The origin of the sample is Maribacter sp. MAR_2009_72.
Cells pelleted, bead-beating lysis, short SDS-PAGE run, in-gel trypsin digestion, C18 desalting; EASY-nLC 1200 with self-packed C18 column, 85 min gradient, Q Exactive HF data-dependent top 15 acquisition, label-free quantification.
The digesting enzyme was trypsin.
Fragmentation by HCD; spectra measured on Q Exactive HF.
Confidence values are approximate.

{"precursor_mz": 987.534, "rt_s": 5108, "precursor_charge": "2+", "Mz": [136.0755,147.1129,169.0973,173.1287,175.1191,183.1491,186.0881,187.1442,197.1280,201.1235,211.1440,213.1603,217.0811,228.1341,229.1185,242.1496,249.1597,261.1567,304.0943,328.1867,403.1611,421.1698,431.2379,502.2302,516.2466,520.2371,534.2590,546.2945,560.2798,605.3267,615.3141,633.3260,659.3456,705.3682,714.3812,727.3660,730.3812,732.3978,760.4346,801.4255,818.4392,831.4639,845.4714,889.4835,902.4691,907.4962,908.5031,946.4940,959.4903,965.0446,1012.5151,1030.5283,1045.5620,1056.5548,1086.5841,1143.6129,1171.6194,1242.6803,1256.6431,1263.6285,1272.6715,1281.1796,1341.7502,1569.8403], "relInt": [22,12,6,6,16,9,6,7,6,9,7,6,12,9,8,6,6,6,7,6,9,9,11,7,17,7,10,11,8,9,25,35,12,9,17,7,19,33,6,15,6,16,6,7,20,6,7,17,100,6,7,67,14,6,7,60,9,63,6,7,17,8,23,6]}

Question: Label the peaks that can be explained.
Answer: b2-18 (169.0973) | y1 (175.1191) | int. NA (186.0881) | int. DL-28 (201.1235) | int. LV (213.1603) | int. DL (229.1185) | int. LAG (242.1496) | int. DLV (328.1867) | int. SFAD (421.1698) | y4 (431.2379) | b5-18 (502.2302) | b5 (520.2371) | y5 (560.2798) | a6 (605.3267) | b6-18 (615.3141) | b6 (633.3260) | y6 (659.3456) | b7-18 (714.3812) | y7 (730.3812) | b7 (732.3978) | y8 (801.4255) | b8 (831.4639) | y9 (902.4691) | y10 (959.4903) | y11-18 (1012.5151) | y11 (1030.5283) | y12 (1143.6129) | y13 (1242.6803) | y14 (1341.7502)

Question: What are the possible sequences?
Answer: VSFADLVVLAGTAAVENAAR (prob. 99%)

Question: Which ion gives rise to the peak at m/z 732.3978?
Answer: m/z: 732.3978 | Ion: b7 | Description: the first 7 residues (VSFADLV), charge 1+

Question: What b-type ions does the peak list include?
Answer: b5, b6, b7 and b8.

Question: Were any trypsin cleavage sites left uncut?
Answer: No missed sites.

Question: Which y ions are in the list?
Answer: y1, y4, y5, y6, y7, y8, y9, y10, y11, y12, y13 and y14.